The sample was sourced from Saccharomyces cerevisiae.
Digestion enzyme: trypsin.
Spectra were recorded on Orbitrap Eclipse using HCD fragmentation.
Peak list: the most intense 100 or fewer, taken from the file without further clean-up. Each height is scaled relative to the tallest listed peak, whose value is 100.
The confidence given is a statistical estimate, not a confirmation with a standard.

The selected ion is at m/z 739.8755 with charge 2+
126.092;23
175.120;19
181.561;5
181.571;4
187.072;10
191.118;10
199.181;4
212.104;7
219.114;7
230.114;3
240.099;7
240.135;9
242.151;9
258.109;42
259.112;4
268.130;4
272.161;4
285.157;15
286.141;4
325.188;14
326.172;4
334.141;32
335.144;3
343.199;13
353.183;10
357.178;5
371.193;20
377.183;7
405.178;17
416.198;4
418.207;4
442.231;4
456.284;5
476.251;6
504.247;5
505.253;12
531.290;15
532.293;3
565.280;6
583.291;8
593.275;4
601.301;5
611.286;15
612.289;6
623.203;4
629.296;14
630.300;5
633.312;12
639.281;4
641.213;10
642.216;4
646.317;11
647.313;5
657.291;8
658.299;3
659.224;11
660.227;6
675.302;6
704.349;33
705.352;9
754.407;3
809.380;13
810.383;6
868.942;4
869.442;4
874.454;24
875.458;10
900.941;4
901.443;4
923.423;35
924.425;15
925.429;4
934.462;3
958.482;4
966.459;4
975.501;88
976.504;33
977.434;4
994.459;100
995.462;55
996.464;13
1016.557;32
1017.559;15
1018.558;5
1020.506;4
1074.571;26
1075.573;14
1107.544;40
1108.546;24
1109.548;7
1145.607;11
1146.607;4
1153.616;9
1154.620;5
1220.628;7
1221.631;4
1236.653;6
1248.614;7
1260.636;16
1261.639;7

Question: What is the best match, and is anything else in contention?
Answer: FADAVTK(+42.01)AQSGWR
Match probability: 99%

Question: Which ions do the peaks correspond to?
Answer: 175.12 -> y1; 505.25 -> y4; 633.31 -> y5; 704.35 -> y6; 874.45 -> y7; 975.50 -> y8; 1074.57 -> y9; 1145.61 -> y10; 1260.64 -> y11; 219.11 -> b2; 334.14 -> b3; 405.18 -> b4; 504.25 -> b5; 958.48 -> y8-NH3; 191.12 -> a2; 377.18 -> a4; 476.25 -> a5; 258.11 -> int ADA; 272.16 -> int AVT; 286.14 -> int DAV; 325.19 -> int TK(+42.01)A-H2O; 343.20 -> int TK(+42.01)A; 357.18 -> int ADAV; 126.09 -> immonium K(ac)-NH3; 259.11 -> int ADA isotope; 335.14 -> b3 isotope; 705.35 -> y6 isotope; 875.46 -> y7 isotope; 976.50 -> y8 isotope; 1075.57 -> y9 isotope; 1146.61 -> y10 isotope; 1261.64 -> y11 isotope

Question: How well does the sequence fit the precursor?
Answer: Calc. m/z 739.8730, error +3.4 ppm.

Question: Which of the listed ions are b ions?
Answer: b2, b3, b4 and b5.

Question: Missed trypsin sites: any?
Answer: Missed sites: 0.